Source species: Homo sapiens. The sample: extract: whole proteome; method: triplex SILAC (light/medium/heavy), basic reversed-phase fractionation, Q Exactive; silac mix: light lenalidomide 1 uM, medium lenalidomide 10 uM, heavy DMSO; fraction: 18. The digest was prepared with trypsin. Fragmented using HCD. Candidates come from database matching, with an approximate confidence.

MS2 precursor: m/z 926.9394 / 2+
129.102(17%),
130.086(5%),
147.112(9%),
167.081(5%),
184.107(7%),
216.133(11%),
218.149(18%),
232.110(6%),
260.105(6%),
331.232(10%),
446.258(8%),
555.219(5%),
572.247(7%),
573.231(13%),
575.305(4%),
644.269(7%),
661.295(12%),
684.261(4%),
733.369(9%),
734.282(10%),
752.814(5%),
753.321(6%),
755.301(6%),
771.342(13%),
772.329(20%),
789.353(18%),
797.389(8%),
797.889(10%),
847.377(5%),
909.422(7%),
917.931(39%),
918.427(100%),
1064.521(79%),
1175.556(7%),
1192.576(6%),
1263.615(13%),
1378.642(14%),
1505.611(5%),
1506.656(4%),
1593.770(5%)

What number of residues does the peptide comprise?
Residues: 17.

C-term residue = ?
It is lysine (K).

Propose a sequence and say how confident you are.
1. QMSKDAQPSFSAEDIAK 99%

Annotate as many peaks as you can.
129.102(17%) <y1-H2O>,
130.086(5%) <y1-NH3>,
147.112(9%) <y1>,
167.081(5%) <unknown>,
184.107(7%) <unknown>,
216.133(11%) <internal SK>,
218.149(18%) <y2>,
232.110(6%) <a2>,
260.105(6%) <b2>,
331.232(10%) <y3>,
446.258(8%) <y4>,
555.219(5%) <unknown>,
572.247(7%) <b5-H2O>,
573.231(13%) <b5-NH3>,
575.305(4%) <y5>,
644.269(7%) <b6-NH3>,
661.295(12%) <b6>,
684.261(4%) <unknown>,
733.369(9%) <y7>,
734.282(10%) <unknown>,
752.814(5%) <b14-H2O 2+>,
753.321(6%) <b14-H2O 2+ M+1>,
755.301(6%) <unknown>,
771.342(13%) <b7-H2O>,
772.329(20%) <b7-NH3>,
789.353(18%) <b7>,
797.389(8%) <y15 2+>,
797.889(10%) <y15 2+ M+1>,
847.377(5%) <unknown>,
909.422(7%) <unknown>,
917.931(39%) <prec-H2O 2+>,
918.427(100%) <prec-NH3 2+>,
1064.521(79%) <y10>,
1175.556(7%) <y11-NH3>,
1192.576(6%) <y11>,
1263.615(13%) <y12>,
1378.642(14%) <y13>,
1505.611(5%) <b14-NH3>,
1506.656(4%) <unknown>,
1593.770(5%) <y15>

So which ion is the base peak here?
The ion at m/z 918.427 is prec-NH3 2+, corresponding to the whole peptide after loss of ammonia.

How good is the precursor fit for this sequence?
That is an error of -1.6 ppm, since the calculated m/z is 926.9409.

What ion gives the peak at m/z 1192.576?
The peak at m/z 1192.576 is y11: the last 11 residues (QPSFSAEDIAK), charge 1+.